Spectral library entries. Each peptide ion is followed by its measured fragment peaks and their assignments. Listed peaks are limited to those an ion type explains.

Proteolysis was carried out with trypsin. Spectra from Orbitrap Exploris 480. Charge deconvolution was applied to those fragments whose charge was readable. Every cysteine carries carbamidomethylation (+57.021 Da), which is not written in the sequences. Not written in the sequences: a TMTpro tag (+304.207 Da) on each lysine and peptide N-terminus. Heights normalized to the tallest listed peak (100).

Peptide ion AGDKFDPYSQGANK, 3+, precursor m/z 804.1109
120.081 3 immonium F
305.213 27 intact tag
348.256 3 a1
376.251 9 b1
451.319 26 y1
548.297 16 b3
565.361 26 y2
636.398 8 y3
676.392 6 y4-NH3
693.420 49 y4
821.474 6 y5
908.509 17 y6
1168.624 55 y8
1242.692 100 b6
Certainty: 99%

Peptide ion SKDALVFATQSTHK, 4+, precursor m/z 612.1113
110.071 28 immonium H
120.080 23 immonium F
230.113 2 internal-TQ
305.214 9 intact tag
345.216 7 y3(2+)
392.246 3 b1
451.319 50 y1
470.290 8 b3(2+)
497.293 2 b4-NH3(2+)
588.377 61 y2
689.425 15 y3
776.457 22 y4
1010.610 25 b4
1095.699 6 a5
1123.694 67 b5
1222.764 100 b6
1341.833 6 a7
1369.830 37 b7
1440.869 23 b8
1523.905 15 b9-H2O
Certainty: 99%

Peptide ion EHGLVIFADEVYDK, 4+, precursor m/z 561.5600
120.080 47 immonium F
136.075 74 immonium Y
305.213 33 intact tag
314.672 40 b3(2+)
334.139 14 internal-FAD
406.260 17 a1
451.319 62 y1
477.289 22 b6(2+)
566.345 47 y2
729.409 28 y3
741.419 85 b4
840.488 100 b5
1286.704 44 b9
Certainty: 99%

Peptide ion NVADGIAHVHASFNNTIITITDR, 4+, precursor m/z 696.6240
110.071 22 immonium H
120.080 11 immonium F
175.118 25 y1
209.103 5 internal-AH
216.097 4 internal-NT
305.213 5 intact tag
374.165 7 y3-NH3
391.192 5 y3
504.277 19 y4
518.325 17 b2
541.797 14 b8(2+)
605.324 74 y5
617.984 7 b15(3+)
704.386 20 b4
718.408 100 y6
729.890 10 b12-H2O(2+)
761.411 15 b5
831.490 39 y7
945.533 14 b7
968.485 5 b16-NH3(2+)
1082.590 6 b8
1181.659 19 b9
1290.716 10 a10
1318.717 26 b10
1389.751 14 b11
1934.975 27 b16-H2O
Certainty: 99%